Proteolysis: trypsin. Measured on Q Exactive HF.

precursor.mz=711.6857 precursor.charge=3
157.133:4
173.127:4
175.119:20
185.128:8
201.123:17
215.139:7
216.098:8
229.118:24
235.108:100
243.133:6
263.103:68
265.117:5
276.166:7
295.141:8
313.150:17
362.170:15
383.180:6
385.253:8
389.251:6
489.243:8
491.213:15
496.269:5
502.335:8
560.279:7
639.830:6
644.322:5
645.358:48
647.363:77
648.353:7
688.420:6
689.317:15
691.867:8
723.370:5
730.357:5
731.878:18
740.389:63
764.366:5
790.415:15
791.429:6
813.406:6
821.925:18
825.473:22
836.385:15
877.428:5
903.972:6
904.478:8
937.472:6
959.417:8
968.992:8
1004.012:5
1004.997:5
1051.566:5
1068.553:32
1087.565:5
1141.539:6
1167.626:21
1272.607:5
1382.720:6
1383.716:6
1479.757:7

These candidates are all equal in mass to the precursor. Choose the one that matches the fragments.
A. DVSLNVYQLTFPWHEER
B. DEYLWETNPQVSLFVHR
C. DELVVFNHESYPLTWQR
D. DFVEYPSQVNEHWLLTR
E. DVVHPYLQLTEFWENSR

D

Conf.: 99%
Matched peaks: a2 (235.108), b2 (263.103), y12++ (740.389), y8 (1068.553), int VE (229.118), y6 (825.473), y9 (1167.626), y1 (175.119), y13++ (821.925), y12-NH3++ (731.878), int VE-CO (201.123), int PSQ (313.150), b4 (491.213), b3 (362.170), int PSQ-H2O (295.141), y4 (502.335), int SQ (216.098), y11++ (691.867), y12 (1479.757), y10++ (648.353), y2 (276.166), int LT (215.139), y11 isotope (1383.716), y10-NH3++ (639.830), y3 (389.251), y11 (1382.720), y13-NH3++ (813.406), y5 (688.420), y14-H2O++ (877.428)